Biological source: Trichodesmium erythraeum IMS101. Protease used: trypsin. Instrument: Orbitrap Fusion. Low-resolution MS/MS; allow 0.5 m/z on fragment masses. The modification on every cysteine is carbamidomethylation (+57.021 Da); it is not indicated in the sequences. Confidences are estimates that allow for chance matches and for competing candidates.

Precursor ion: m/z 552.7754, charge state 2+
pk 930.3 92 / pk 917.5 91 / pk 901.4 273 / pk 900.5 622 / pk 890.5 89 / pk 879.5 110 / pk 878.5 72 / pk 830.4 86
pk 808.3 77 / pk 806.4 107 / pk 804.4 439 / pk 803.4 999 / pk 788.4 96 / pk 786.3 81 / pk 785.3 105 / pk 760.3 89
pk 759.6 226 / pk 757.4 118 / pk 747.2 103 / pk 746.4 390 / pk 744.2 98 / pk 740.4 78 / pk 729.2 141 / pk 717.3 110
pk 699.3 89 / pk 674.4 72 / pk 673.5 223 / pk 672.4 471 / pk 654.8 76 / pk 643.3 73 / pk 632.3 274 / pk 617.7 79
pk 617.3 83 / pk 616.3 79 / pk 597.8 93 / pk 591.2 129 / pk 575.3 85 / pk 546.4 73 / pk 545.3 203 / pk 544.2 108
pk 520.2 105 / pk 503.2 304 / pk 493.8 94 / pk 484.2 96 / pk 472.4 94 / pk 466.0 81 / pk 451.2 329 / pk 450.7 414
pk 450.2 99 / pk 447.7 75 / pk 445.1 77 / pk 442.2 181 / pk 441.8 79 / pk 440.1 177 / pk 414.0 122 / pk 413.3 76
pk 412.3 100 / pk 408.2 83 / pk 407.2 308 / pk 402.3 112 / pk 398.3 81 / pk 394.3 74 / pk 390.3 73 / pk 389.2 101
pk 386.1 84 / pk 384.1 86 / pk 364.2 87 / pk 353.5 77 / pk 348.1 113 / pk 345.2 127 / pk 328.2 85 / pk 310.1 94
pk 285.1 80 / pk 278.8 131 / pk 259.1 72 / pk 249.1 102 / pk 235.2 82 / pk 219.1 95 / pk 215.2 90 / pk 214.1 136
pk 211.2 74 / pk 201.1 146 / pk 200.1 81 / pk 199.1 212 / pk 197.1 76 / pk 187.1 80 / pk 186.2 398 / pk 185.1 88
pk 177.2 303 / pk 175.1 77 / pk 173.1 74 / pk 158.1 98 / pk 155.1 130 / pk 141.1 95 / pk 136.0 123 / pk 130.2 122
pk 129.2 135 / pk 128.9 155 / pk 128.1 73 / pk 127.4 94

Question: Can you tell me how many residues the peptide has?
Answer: Residue count: 10.

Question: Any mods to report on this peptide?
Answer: No.

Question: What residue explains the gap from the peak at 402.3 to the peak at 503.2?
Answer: The match is threonine (T): gap 100.9, residue mass 101.0.

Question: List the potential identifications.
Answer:
* GFPGNETNLR - secure

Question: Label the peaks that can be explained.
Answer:
y1 175.1
y3 402.3
y4 503.2
y5 632.3
y6 746.4
y7 803.4
y8 900.5
y8 2+ 450.7
y1-NH3 158.1
y8-H2O 2+ 441.8
a2 177.2
a5 445.1
y7 M+1 804.4
y8 M+1 901.4